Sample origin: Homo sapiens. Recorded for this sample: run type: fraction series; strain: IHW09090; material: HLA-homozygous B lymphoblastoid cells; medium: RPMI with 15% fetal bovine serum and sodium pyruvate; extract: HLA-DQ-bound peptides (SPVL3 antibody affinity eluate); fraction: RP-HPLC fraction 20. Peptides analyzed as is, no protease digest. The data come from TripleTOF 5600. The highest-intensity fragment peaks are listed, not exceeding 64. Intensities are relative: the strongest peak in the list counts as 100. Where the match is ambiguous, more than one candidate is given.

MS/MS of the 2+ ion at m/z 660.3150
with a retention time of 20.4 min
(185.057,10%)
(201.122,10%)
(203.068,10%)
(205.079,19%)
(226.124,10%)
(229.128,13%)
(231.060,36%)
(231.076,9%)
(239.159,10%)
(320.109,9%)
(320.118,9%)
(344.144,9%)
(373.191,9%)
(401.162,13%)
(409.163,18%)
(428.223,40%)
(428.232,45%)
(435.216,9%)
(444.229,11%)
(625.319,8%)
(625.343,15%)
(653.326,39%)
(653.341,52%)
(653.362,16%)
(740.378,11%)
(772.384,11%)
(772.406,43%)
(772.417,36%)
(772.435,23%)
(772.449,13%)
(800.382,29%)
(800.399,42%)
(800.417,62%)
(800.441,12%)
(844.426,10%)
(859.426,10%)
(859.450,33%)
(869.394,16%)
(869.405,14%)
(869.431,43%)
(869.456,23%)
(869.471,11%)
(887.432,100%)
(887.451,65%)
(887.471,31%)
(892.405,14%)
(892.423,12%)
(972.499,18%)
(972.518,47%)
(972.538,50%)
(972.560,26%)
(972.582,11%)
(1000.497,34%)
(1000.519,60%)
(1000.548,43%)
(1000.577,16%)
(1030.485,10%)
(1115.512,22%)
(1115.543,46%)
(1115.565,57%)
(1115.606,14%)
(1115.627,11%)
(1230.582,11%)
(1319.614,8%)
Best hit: (ac)-SAARPQFSIDDA (prob. 99%)
Modified residues: acetylation on the N-terminus | Molecular formula: C56H86N16O21 | Calculated monoisotopic mass: 1318.6153 Da | Error: +0.1 ppm | Intensity explained: 37% | Backbone bonds with an ion: 7 of 11 | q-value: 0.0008 | Source protein: Transmembrane protein 134 (TMEM134, Q9H6X4) | Species: Homo sapiens | Neutral mass: 1318.615 Da | Stretches of unproven order: S1-R4, P5-Q6
Matched peaks:
m/z 205.079: y2+
m/z 320.109: y3+
m/z 344.144: int IDD
m/z 428.223: b4+
m/z 435.216: b8-H2O++
m/z 444.229: b8++
m/z 625.343: a6+
m/z 653.341: b6+
m/z 772.406: a7+
m/z 800.399: b7+
m/z 869.431: b8-H2O+
m/z 887.432: b8+
m/z 892.405: y8+
m/z 972.518: a9+
m/z 1000.519: b9+
m/z 1030.485: y9-H2O+
m/z 1115.543: b10+
m/z 1230.582: b11+
m/z 1319.614: precursor+